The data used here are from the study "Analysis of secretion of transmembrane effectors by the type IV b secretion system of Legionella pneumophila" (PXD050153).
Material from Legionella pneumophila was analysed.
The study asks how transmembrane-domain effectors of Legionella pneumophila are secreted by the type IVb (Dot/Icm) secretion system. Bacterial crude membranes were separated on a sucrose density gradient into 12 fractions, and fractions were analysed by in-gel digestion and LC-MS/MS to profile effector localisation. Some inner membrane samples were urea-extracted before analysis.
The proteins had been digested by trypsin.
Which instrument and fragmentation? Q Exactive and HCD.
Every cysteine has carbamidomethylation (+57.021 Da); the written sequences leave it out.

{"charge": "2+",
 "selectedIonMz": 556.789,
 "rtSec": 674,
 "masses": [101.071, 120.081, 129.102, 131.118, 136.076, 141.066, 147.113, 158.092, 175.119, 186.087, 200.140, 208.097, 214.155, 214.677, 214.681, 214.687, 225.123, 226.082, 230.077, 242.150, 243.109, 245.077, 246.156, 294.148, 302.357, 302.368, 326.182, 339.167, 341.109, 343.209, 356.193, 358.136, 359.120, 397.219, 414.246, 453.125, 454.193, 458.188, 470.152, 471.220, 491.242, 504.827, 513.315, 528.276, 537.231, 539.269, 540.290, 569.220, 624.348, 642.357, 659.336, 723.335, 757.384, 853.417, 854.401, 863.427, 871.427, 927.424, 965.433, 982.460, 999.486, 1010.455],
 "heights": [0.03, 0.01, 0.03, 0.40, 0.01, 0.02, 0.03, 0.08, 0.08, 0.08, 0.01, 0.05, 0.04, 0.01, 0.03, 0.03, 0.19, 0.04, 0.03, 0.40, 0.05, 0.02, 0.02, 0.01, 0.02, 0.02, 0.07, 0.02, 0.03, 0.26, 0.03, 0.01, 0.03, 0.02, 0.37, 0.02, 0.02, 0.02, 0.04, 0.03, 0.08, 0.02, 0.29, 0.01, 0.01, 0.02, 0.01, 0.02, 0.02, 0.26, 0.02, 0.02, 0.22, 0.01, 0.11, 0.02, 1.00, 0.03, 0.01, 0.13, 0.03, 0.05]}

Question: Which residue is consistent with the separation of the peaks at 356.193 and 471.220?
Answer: Gap: 115.027 | Match: aspartate (D) | Residue mass: 115.027

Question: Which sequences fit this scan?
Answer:
- LQNDEVAPAR (0.99)

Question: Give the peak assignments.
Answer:
  175.119 y1
  246.156 y2
  343.209 y3
  414.246 y4
  513.315 y5
  642.357 y6
  757.384 y7
  871.427 y8
  999.486 y9
  242.150 b2
  356.193 b3
  471.220 b4
  158.092 y1-NH3
  326.182 y3-NH3
  397.219 y4-NH3
  624.348 y6-H2O
  853.417 y8-H2O
  854.401 y8-NH3
  982.460 y9-NH3
  491.242 y9-H2O(2+)
  225.123 b2-NH3
  339.167 b3-NH3
  454.193 b4-NH3
  214.155 a2
  230.077 internal ND
  243.109 internal QN
  245.077 internal DE
  341.109 internal NDE-H2O
  358.136 internal QND
  359.120 internal NDE
  458.188 internal NDEV
  101.071 immonium Q

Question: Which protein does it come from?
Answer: Succinate dehydrogenase iron-sulfur subunit (JBJ86_08280, A0AAN5PJA6), residues 124 to 133 (shared; other genes: 2).

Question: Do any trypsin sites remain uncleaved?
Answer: Missed sites: 0.

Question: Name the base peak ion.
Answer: It is y8 at m/z 871.427: the last 8 residues (NDEVAPAR), charge 1+.